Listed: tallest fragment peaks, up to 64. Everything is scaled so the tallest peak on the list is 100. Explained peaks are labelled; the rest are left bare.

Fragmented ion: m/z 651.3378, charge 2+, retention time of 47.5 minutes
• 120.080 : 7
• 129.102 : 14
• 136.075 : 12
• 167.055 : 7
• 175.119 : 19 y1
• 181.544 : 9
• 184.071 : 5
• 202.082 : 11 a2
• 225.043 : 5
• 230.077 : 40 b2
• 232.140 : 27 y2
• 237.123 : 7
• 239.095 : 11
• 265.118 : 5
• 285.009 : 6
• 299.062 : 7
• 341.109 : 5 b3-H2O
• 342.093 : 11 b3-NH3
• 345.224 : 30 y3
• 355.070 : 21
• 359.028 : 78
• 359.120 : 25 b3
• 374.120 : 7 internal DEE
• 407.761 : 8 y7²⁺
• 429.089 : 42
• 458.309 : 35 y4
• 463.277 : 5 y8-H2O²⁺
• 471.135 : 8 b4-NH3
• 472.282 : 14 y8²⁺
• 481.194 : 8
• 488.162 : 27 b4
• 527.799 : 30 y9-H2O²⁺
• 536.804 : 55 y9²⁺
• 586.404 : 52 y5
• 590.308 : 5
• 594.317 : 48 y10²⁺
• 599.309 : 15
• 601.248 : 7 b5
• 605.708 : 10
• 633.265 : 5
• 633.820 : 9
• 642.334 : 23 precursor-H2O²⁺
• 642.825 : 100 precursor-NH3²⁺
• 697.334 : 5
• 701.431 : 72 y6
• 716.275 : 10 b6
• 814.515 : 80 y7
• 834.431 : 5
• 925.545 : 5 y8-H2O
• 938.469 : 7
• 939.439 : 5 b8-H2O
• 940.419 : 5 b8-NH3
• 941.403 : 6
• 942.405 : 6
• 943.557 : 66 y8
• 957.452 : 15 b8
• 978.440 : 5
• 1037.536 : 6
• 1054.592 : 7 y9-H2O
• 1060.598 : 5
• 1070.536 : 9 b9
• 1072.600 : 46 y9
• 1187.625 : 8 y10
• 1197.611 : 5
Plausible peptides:
#1 NDEELN[Deamidated]KLLGR, high, 99%
Elemental formula: C54H92N16O21 | Calculated monoisotopic mass: 1300.6623 Da | Precursor error: -1.0 ppm | Matched intensity: 73% | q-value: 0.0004 | Order not shown by the fragments: none

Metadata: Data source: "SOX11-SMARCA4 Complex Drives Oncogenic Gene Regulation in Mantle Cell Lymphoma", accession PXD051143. Taxonomy: Homo sapiens. Conditions of this sample: strain: JVM2; material: nuclear protein extract; genotype: BioID2-SOX11 fusion; treatment: doxycycline 0.1 ug/mL and biotin 50 uM; time: 24 h; extract: streptavidin pull-down of biotinylated proteins. enzyme=trypsin. Tandem mass spectra were obtained on Orbitrap Fusion Lumos by means of HCD fragmentation.